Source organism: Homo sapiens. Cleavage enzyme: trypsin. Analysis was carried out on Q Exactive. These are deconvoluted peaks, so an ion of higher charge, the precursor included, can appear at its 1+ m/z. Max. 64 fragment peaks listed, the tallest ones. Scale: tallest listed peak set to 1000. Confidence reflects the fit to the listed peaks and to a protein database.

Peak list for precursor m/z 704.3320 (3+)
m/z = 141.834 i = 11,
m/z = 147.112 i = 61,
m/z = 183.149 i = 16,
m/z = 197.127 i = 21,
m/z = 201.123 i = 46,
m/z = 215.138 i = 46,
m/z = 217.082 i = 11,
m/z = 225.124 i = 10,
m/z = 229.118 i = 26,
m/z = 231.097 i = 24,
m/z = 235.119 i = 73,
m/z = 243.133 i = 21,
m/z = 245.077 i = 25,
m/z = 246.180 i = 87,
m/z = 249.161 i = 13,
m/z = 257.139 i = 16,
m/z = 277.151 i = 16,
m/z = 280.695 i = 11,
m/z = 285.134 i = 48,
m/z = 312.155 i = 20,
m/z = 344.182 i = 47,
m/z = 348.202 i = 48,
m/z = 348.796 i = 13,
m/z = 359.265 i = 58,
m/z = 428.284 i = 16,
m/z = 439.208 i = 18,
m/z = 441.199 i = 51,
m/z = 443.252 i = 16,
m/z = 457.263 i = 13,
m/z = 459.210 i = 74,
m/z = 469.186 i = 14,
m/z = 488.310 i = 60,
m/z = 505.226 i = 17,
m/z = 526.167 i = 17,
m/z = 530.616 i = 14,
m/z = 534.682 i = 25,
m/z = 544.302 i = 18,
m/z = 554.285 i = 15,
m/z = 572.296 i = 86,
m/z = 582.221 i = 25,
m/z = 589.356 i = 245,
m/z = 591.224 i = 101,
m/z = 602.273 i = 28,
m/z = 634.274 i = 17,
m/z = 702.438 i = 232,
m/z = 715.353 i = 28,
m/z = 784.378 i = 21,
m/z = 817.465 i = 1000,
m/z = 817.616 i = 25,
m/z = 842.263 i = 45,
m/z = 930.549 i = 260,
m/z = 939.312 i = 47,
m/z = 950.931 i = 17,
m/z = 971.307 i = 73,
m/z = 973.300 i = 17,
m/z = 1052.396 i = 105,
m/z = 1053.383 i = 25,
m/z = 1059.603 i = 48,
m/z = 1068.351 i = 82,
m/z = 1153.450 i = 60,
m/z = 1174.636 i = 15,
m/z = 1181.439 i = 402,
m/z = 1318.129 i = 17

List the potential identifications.
IPHFGYC[+119.0041]DEIDLTELVK (highly likely, 90%)

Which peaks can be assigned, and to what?
y1 (147.11), y2 (246.18), y3 (359.27), y4 (488.31), y5 (589.36), y6 (702.44), y7 (817.47), y8 (930.55), y9 (1059.60), y15 2+ (950.93), b3 (348.20), b6 (715.35), b7 2+ (469.19), b8 (1052.40), b9 (1181.44), b9 2+ (591.22), y8-NH3 2+ (457.26), b9-H2O 2+ (582.22), a2 (183.15), a9 (1153.45), LT-H2O internal (197.13), ID-CO internal (201.12), LT internal (215.14), DE-CO internal (217.08), EI-H2O internal (225.12), ID internal (229.12), TE internal (231.10), PH internal (235.12), EI internal (243.13), DE internal (245.08), HF-CO internal (257.14), HF internal (285.13), LTE internal (344.18), PHFG internal (439.21), IDLT internal (443.25), DLTE internal (459.21), PHFGY internal (602.27)